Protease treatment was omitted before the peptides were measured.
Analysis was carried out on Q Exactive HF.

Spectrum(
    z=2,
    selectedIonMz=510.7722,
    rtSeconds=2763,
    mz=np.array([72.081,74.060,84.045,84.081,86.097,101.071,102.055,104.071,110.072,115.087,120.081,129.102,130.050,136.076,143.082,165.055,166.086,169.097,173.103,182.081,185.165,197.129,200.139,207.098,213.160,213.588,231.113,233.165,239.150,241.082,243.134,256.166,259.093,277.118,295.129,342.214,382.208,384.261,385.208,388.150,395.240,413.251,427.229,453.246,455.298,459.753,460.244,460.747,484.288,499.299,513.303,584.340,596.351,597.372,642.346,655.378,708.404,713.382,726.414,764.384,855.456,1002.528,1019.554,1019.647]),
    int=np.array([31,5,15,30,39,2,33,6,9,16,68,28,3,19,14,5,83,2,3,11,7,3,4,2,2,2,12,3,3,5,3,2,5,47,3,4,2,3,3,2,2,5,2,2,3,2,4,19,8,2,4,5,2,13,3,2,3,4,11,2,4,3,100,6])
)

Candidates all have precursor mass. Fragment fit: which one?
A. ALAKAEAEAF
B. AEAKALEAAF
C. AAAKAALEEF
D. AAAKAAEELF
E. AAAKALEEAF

C, peptide AAAKAALEEF.

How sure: 99%
Peak identities:
m/z 166.09: y1
m/z 295.13: y2
m/z 143.08: b2
m/z 342.21: b4
m/z 413.25: b5
m/z 484.29: b6
m/z 597.37: b7
m/z 726.41: b8
m/z 855.46: b9
m/z 277.12: y2-18
m/z 395.24: b5-18
m/z 708.40: b8-18
m/z 115.09: a2
m/z 200.14: int. AK
m/z 241.08: int. EE-18
m/z 243.13: int. LE
m/z 256.17: int. AAL
m/z 259.09: int. EE
m/z 384.26: int. KAAL
m/z 385.21: int. AALE
m/z 84.05: immonium E-18
m/z 84.08: immonium K-17
m/z 86.10: immonium L/I
m/z 102.06: immonium E
m/z 120.08: immonium F